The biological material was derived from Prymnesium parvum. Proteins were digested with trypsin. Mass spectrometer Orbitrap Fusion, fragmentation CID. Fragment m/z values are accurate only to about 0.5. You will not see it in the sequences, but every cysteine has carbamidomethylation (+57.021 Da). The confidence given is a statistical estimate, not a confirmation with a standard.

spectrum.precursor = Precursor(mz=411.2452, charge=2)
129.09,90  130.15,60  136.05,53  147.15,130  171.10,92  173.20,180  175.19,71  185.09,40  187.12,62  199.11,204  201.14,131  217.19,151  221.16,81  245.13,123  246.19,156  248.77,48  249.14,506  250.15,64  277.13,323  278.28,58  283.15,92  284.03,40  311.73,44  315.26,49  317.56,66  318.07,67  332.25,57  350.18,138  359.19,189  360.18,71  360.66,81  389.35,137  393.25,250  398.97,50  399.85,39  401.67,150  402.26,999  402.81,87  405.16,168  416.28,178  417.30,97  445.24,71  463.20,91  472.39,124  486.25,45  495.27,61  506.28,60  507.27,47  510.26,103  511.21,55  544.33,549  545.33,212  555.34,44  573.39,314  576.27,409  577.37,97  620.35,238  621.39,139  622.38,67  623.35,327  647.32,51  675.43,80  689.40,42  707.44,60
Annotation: 129.09 y1-H2O, 147.15 y1, 221.16 a2, 246.19 y2, 249.14 b2, 332.25 b3-H2O, 350.18 b3, 359.19 y3, 402.26 parent-H2O++, 445.24 b4-H2O, 463.20 b4, 472.39 y4, 555.34 y5-H2O, 573.39 y5, 576.27 b5, 577.37 b5 isotope, 675.43 b6
Peptide matches:
1) (pyro)-QHTLLVK [almost certain, 99%]
Elemental formula: C38H64N10O10 | Matched intensity: 40% | Bonds covered: 5 of 6 | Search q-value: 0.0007 | Source protein: Calmodulin (AB1Y20_022751, A0AB34JJV4) | Protein's organism: Prymnesium parvum | Residues whose order the peaks leave open: Q1-H2